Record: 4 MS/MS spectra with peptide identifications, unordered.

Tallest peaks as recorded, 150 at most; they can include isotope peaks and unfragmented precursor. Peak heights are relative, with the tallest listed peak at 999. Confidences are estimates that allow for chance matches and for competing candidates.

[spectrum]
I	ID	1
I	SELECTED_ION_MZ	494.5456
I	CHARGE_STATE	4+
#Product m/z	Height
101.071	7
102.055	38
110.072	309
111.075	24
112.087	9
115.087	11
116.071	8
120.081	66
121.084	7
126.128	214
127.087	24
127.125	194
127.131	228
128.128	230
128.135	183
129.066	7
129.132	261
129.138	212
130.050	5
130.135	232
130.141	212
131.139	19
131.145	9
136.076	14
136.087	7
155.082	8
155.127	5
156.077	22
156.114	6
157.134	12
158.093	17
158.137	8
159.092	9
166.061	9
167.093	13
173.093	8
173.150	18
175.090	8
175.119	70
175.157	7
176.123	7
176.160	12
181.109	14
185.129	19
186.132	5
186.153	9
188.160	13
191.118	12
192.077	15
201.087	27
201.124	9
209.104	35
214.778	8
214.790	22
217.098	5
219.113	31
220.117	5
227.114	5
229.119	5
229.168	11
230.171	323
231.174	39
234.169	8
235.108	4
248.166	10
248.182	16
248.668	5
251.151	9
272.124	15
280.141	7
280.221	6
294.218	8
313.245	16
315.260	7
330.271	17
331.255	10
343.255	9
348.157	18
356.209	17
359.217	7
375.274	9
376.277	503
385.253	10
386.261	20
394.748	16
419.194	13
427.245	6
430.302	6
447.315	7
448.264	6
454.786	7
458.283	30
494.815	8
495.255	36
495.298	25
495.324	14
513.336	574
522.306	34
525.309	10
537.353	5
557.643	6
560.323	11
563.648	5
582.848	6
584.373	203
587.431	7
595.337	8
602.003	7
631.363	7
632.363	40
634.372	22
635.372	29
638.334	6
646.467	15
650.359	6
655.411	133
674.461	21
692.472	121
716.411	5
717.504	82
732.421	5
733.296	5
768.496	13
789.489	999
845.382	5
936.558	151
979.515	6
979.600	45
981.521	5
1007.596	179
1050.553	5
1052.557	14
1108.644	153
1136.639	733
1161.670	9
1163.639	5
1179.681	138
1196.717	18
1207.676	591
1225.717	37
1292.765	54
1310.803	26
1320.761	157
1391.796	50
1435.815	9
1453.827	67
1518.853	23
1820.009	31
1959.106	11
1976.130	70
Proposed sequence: (tmt)-K(tmt)SN(deam)FAEALAAHK(tmt) - firm
Monoisotopic mass: 1974.1507 Da
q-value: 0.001
From protein: Protein disulfide-isomerase (P4HB, P07237)
Stretches of unproven order: none
Peak labels: immonium E 102.055, immonium H 110.072, immonium H iso1 111.075, immonium F 120.081, immonium F iso1 121.084, tag reporter 126.128, tag reporter 127.125, tag reporter 127.131, tag reporter 128.128, tag reporter 128.135, tag reporter 129.132, tag reporter 129.138, tag reporter 130.135, tag reporter 130.141, tag reporter 131.139, tag reporter 131.145, AL-CO internal 157.134, AE-CO internal 173.093, AH-CO internal 181.109, AL internal 185.129, AL internal iso1 186.132, FA-CO internal 191.118, AE internal 201.087, AH internal 209.104, FA internal 219.113, FA internal iso1 220.117, whole tag 230.171, whole tag iso1 231.174, AEA internal 272.124, AAH internal 280.141, b1²⁺ 294.218, FAE internal 348.157, y1 376.277, FAEA internal 419.194, y2-H2O 495.324, y2 513.336, y3 584.373, b1 587.431, b7-H2O²⁺ 595.337, a2 646.467, y4 655.411, b2 674.461, y5 768.496, b3 789.489, b4 936.558, a5 979.600, b5 1007.596, a6 1108.644, b6 1136.639, a7 1179.681, b7 1207.676, a8 1292.765, b8 1320.761, b9 1391.796

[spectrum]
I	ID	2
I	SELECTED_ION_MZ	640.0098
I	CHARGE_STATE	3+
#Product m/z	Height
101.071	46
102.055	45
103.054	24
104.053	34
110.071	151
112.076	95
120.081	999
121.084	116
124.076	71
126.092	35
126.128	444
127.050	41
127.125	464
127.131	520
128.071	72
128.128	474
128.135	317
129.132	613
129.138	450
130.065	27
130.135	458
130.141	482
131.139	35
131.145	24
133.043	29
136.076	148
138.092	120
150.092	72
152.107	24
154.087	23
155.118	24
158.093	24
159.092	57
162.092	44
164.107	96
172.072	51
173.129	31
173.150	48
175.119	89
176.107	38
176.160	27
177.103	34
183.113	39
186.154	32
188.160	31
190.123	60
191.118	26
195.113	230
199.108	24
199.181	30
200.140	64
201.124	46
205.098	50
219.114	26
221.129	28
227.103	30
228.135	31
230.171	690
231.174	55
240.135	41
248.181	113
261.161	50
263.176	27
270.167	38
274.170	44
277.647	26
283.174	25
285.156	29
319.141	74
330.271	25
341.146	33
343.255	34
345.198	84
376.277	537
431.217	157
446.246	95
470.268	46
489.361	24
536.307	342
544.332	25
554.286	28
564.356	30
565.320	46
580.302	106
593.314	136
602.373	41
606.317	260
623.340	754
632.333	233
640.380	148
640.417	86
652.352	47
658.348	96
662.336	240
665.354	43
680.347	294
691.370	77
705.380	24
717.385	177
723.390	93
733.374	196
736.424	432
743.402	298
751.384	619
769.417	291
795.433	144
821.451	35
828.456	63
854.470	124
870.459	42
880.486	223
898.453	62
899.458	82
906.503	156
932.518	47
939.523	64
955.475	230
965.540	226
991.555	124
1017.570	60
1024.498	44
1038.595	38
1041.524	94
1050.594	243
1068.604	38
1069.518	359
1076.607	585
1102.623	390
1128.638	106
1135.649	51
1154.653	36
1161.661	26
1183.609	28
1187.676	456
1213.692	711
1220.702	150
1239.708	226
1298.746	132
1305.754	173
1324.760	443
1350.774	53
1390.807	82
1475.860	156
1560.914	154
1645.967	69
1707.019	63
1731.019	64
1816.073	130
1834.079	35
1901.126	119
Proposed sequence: (tmt)-DTFSAFGNILSC(cam)K(tmt) - firm
Monoisotopic mass: 1917.0072 Da
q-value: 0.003
Stretches of unproven order: none
Peak labels: immonium F 120.081, immonium F iso1 121.084, tag reporter 126.128, tag reporter 127.125, tag reporter 127.131, tag reporter 128.128, tag reporter 128.135, tag reporter 129.132, tag reporter 129.138, tag reporter 130.135, tag reporter 130.141, tag reporter 131.139, tag reporter 131.145, immonium C(cam) 133.043, whole tag 230.171, whole tag iso1 231.174, GNI internal 285.156, FGN internal 319.141, b1 345.198, y1 376.277, b2 446.246, y2 536.307, a3 565.320, b3 593.314, y3-NH3 606.317, y3 623.340, a4 652.352, b4-H2O 662.336, b4 680.347, a5 723.390, b5-H2O 733.374, y4 736.424, b5 751.384, a6 870.459, b6 898.453, b7 955.475, a8 1041.524, b8 1069.518

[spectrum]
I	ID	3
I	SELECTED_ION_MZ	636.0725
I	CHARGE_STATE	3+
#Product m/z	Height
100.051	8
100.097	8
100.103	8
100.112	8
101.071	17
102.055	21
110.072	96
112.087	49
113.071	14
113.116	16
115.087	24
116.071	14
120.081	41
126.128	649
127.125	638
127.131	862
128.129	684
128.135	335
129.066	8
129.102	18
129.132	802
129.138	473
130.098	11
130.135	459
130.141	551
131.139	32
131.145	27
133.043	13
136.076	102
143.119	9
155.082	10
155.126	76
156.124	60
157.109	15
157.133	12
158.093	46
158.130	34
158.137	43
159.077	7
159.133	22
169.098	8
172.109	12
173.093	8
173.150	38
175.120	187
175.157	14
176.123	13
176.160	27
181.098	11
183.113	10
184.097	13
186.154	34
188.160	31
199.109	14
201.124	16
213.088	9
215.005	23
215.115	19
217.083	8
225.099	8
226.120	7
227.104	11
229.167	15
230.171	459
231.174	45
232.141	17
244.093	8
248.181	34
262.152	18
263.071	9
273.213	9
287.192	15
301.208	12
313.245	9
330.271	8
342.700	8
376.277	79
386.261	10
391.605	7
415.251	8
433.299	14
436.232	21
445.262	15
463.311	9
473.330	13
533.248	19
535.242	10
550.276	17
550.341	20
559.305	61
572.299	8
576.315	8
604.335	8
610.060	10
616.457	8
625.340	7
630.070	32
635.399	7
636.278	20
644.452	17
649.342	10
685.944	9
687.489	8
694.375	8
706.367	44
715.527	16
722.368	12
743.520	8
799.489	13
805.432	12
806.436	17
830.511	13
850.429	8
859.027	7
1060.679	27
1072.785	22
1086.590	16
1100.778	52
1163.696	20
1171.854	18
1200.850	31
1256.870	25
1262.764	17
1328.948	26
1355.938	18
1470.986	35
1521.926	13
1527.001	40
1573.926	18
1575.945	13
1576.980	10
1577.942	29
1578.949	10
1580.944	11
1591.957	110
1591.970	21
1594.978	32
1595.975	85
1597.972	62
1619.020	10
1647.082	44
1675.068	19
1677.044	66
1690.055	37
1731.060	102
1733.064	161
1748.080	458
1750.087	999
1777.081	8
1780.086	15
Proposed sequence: (tmt)-GK(tmt)VK(tmt)VGVNGFGR selected as M+1 - firm
Monoisotopic mass: 1904.1928 Da
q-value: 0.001
From protein: Glyceraldehyde-3-phosphate dehydrogenase (GAPDH, P04406)
Stretches of unproven order: none
Peak labels: immonium R-NH3 112.087, immonium F 120.081, tag reporter 126.128, tag reporter 127.125, tag reporter 127.131, tag reporter 128.129, tag reporter 128.135, tag reporter 129.132, tag reporter 129.138, tag reporter 130.135, tag reporter 130.141, tag reporter 131.139, tag reporter 131.145, y1-H2O 157.109, y1-NH3 158.093, y1 175.120, y1 iso1 176.123, y2-NH3 215.115, whole tag 230.171, whole tag iso1 231.174, y2 232.141, b1 287.192, y4 436.232, y5-NH3 533.248, y5 550.276, a2 616.457, p-NH3³⁺ 630.070, b2 644.452, y6 649.342, y7 706.367, a3 715.527, b3 743.520, y8 805.432, y8 iso1 806.436, a4 1072.785, b4 1100.778, b6 1256.870, b7 1355.938, b9 1527.001, y11 1619.020

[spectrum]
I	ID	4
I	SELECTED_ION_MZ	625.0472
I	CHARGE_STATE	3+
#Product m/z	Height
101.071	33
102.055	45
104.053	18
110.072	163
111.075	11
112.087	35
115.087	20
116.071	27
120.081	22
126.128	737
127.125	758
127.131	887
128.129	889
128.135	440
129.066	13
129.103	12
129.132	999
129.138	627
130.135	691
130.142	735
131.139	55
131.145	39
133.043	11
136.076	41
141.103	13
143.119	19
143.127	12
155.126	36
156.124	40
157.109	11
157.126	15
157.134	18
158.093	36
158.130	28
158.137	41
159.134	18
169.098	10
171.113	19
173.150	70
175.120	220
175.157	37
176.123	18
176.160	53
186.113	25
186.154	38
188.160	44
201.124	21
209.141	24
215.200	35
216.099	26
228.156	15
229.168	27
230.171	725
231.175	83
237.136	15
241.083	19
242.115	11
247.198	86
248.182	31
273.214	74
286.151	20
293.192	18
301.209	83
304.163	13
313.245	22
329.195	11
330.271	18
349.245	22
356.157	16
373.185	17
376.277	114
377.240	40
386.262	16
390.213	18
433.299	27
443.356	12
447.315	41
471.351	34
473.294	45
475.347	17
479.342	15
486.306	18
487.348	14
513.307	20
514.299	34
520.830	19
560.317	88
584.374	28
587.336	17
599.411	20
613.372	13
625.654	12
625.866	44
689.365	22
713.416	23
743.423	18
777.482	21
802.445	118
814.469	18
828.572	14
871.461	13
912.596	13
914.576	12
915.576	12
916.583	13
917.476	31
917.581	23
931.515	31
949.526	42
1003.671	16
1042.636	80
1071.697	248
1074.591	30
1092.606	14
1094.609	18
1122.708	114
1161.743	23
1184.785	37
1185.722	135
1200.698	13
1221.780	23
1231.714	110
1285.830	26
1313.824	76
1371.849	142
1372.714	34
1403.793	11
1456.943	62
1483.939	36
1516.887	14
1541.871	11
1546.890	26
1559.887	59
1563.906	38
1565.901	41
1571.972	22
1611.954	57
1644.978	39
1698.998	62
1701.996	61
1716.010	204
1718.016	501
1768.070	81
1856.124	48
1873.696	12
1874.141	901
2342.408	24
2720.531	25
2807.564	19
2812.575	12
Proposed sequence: K(tmt)LQK(tmt)DLEGLSQR - good or (tmt)-KLQK(tmt)DLEGLSQR - speculative
Monoisotopic mass: 1872.1198 Da
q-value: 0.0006
From protein: Myosin-9 (MYH9, P35579)
Stretches of unproven order: K1-L2, G8-L9, S10-Q11
Peak labels for the leading candidate: immonium Q 101.071, immonium E 102.055, immonium R-NH3 112.087, tag reporter 126.128, tag reporter 127.125, tag reporter 127.131, tag reporter 128.129, tag reporter 128.135, tag reporter 129.132, tag reporter 129.138, tag reporter 130.135, tag reporter 130.142, tag reporter 131.139, tag reporter 131.145, y1-H2O 157.109, y1-NH3 158.093, y1 175.120, y1 iso1 176.123, whole tag 230.171, whole tag iso1 231.175, y2-NH3 286.151, a1 330.271, y3-NH3 373.185, y3 390.213, a2 443.356, b2 471.351, y5 560.317, b3 599.411, y6 689.365, y7 802.445, y8 917.476, b5 1071.697, b6 1184.785, a7 1285.830, b7 1313.824, b9 1483.939

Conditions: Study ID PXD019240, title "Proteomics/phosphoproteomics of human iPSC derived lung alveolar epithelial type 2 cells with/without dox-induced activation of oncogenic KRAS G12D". The sample derives from Homo sapiens. Digestion of the proteins employed trypsin. Instrument | Q Exactive HF-X. Multiply charged fragments may be listed at their singly charged m/z, since the data were charge-deconvoluted.